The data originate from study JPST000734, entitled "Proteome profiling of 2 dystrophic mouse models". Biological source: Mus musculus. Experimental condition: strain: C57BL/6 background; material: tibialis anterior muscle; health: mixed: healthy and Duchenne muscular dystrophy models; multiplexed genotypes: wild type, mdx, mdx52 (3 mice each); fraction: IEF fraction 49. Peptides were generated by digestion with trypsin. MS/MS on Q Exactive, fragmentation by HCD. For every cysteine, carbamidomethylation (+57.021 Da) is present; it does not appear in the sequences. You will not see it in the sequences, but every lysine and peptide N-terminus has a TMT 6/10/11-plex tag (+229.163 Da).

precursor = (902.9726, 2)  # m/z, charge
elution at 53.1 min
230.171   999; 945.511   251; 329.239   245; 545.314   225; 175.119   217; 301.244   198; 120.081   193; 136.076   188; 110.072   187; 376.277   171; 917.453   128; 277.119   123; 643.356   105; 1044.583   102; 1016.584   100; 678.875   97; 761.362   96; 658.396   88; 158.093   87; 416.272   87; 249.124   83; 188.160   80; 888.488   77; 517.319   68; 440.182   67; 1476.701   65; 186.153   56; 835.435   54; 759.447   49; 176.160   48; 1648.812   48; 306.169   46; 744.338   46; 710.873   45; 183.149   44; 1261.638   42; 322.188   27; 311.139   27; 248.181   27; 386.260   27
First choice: VSELTEGVP(ox)YYFR
ID confidence: 0.70
Explained peaks:
immonium F 120.081
immonium Y 136.076
y(1)-NH3 158.093
y(1) 175.119
tag ion 230.171
int(P(ox)Y-CO) 249.124
int(P(ox)Y) 277.119
a(1) 301.244
int(YF) 311.139
y(2) 322.188
b(1) 329.239
b(2) 416.272
int(P(ox)YY) 440.182
a(3) 517.319
b(3) 545.314
b(4) 658.396
y(5)-NH3 744.338
b(5) 759.447
y(5) 761.362
b(6) 888.488
y(7) 917.453
b(7) 945.511
a(8) 1016.584
b(8) 1044.583
y(12) 1476.701